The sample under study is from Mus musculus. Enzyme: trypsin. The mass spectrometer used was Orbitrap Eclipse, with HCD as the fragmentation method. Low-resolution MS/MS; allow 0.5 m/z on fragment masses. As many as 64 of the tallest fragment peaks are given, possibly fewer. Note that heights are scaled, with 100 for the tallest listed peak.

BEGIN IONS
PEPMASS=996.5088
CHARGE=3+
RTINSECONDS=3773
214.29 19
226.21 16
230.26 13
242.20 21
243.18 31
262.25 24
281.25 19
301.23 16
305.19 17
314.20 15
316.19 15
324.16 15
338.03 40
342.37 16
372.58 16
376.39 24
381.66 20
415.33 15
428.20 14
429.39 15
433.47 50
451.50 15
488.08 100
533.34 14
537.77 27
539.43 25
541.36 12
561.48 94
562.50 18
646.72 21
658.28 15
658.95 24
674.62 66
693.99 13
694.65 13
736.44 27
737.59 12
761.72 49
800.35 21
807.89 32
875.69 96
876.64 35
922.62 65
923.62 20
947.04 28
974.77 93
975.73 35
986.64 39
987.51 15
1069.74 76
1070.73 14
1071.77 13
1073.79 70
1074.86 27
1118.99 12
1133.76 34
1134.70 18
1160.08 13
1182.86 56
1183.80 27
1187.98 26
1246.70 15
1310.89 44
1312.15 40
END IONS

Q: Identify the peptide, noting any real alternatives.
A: [TMTpro]-QQISNVVNQANLQLFWNM[Oxidation]YNSR
Confidence: high, 99%

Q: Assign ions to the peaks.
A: y2 262.25 | b3^2 338.03 | y3 376.39 | b1 433.47 | b6^2 488.08 | y4 539.43 | b2 561.48 | b2 isotope 562.50 | b3 674.62 | b4 761.72 | b12^2 807.89 | b5 875.69 | b5 isotope 876.64 | b6 974.77 | b6 isotope 975.73 | y7 986.64 | y7 isotope 987.51 | b7 1073.79 | b7 isotope 1074.86 | y8 1133.76 | y8 isotope 1134.70 | b8 1187.98 | y9 1246.70

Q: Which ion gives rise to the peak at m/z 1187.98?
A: m/z 1187.98 is due to b8, that is, the first 8 residues (QQISNVVN), charge 1+.

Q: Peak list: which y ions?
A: y2, y3, y4, y7, y8 and y9.